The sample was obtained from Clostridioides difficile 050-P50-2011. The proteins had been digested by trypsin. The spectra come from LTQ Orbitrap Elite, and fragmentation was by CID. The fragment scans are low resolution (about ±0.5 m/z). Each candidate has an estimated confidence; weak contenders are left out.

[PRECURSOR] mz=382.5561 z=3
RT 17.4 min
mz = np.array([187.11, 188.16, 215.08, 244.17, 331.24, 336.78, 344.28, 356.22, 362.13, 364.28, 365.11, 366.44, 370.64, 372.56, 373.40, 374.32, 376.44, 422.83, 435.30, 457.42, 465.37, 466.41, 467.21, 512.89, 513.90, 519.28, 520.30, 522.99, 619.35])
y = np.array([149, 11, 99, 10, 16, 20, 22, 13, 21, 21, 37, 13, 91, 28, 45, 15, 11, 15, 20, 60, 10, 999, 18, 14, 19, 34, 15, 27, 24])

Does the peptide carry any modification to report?
No modification to report.

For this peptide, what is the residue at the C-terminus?
K, that is, lysine.

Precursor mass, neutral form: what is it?
Using (m/z − 1.00728) × 3, the mass is 1144.646 Da.

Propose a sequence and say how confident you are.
{"TLSTAPSVNKK": "98%"}

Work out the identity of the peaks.
187.11 [a2], 215.08 [b2], 336.78 [y6²⁺], 370.64 [b8-H2O²⁺ or b8-NH3²⁺], 372.56 [y7²⁺], 466.41 [y9²⁺], 522.99 [y10²⁺]

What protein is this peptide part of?
Penicillin-binding protein 1A (ponA, A0AB74QBZ6), residues 107 to 117 (shared; other genes: 3).

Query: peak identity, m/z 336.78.
The identity of the m/z 336.78 peak is y6²⁺: the last 6 residues (PSVNKK), charge 2+.

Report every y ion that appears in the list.
y6, y7, y9 and y10.

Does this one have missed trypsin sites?
Missed cleavages: 1; C-terminal to K10.